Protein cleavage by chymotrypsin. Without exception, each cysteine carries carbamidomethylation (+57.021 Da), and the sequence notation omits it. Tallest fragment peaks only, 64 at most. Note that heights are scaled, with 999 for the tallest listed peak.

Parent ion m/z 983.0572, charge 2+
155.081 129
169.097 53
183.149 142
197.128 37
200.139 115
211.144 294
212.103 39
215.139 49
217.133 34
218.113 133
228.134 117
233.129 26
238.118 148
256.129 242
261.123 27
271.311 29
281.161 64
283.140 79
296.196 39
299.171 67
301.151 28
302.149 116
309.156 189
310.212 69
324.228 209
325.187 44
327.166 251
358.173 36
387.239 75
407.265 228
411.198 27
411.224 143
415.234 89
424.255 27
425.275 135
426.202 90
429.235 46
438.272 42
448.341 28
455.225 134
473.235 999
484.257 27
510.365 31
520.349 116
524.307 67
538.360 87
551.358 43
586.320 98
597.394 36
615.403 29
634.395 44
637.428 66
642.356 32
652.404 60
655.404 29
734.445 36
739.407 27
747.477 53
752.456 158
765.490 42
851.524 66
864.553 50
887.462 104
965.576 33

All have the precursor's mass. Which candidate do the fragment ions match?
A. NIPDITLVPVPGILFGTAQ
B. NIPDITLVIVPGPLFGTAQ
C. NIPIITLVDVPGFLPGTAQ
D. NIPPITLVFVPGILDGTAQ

C fits best. Matched b and y ions by option: 3 for A, 4 for B, 11 for C and 3 for D.

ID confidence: 99%
Ions assigned:
- 200.14: a2
- 218.11: y2
- 228.13: b2
- 238.12: PGT-H2O internal
- 256.13: PGT internal
- 301.15: y3-H2O
- 302.15: PGF internal
- 324.23: IPI internal
- 325.19: b3
- 327.17: PGTA internal
- 358.17: y4-H2O
- 411.22: VDVP internal
- 415.23: PGFL internal
- 425.28: PIIT internal
- 429.24: TLVD internal
- 438.27: b4
- 455.23: y5-H2O
- 473.24: y5
- 538.36: PIITL internal
- 551.36: b5
- 586.32: y6
- 634.40: b6-H2O
- 637.43: PIITLV internal
- 652.40: b6
- 747.48: b7-H2O
- 765.49: b7
- 864.55: b8
- 887.46: y9